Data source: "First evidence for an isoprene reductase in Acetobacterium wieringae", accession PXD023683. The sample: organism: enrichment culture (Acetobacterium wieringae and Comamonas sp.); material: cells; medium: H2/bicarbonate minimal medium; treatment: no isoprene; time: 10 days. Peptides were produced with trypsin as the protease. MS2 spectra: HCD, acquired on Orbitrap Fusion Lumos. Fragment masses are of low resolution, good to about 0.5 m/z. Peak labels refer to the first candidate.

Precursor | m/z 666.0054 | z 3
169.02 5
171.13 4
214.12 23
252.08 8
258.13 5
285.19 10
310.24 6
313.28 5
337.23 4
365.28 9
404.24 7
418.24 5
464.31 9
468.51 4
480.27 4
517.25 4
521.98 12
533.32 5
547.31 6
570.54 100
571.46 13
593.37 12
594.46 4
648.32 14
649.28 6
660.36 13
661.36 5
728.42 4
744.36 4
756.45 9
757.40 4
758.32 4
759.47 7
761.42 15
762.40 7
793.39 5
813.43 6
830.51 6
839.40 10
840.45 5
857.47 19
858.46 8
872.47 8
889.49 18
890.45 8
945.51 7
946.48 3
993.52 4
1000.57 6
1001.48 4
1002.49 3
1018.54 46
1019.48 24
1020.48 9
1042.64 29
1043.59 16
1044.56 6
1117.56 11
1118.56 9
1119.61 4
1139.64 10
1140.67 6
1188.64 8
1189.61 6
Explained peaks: 570.54 y11 2+; 1042.64 y10; 857.47 b8; 1043.59 y10 isotope; 521.98 y10 2+; 593.37 b6; 839.40 b8-H2O; 1139.64 y11; 756.45 b7; 464.31 b5; 365.28 b4; 252.08 b3; 858.46 b8 isotope; 945.51 y9; 759.47 y7; 830.51 y8; 547.31 y5; 1140.67 y11 isotope; 418.24 y4; 258.13 y2-H2O; 840.45 b8-H2O isotope; 337.23 a4; 757.40 b7 isotope; 594.46 b6 isotope; 728.42 a7; 946.48 y9 isotope
Putative IDs: {"GGHIVEYTPPDAVIEAAEK": "almost certain"}
Modified residues: none | Calculated mass: 1994.9949 Da | Mass error: -0.3 ppm | Intensity explained: 48% | Observed mass: 1994.994 Da | Order taken from the database: G1-H3, V13-I14, A16-K19